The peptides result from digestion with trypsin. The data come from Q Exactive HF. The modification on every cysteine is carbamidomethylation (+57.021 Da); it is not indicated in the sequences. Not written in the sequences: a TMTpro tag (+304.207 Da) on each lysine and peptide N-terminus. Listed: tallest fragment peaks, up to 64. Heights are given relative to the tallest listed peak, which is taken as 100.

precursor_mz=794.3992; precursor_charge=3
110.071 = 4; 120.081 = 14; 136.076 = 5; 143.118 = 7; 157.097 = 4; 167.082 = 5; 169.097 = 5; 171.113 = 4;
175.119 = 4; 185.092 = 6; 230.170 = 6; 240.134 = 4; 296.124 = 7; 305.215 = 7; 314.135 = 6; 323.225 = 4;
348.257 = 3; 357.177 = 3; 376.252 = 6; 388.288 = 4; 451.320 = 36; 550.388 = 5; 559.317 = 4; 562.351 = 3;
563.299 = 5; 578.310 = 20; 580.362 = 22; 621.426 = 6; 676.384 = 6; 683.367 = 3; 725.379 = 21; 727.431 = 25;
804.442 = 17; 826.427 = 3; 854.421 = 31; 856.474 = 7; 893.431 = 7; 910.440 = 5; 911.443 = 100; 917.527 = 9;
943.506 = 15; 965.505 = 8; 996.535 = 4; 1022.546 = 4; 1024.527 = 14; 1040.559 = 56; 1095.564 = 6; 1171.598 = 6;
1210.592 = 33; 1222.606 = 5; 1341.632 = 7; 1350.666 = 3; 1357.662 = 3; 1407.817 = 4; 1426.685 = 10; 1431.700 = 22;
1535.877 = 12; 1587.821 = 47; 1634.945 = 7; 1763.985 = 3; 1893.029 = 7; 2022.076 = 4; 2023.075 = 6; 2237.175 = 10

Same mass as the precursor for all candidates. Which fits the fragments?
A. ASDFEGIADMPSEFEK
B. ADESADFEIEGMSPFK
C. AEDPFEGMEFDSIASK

Answer: A, ASDFEGIADMPSEFEK.

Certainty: almost certain
Annotation:
  120.081 immonium F
  143.118 int GI-28
  157.097 int PS-28
  167.082 int PS-18
  171.113 int GI
  185.092 int PS
  296.124 int PSE-18
  305.215 whole tag
  314.135 int PSE
  348.257 a1
  357.177 int GIAD
  376.252 b1
  451.320 y1
  562.351 y2-18
  578.310 b3
  580.362 y2
  725.379 b4
  727.431 y3
  826.427 a5
  854.421 b5
  856.474 y4
  893.431 b6-18
  911.443 b6
  943.506 y5
  996.535 a7
  1022.546 y6-18
  1024.527 b7
  1040.559 y6
  1095.564 b8
  1171.598 y7
  1210.592 b9
  1341.632 b10
  1357.662 y9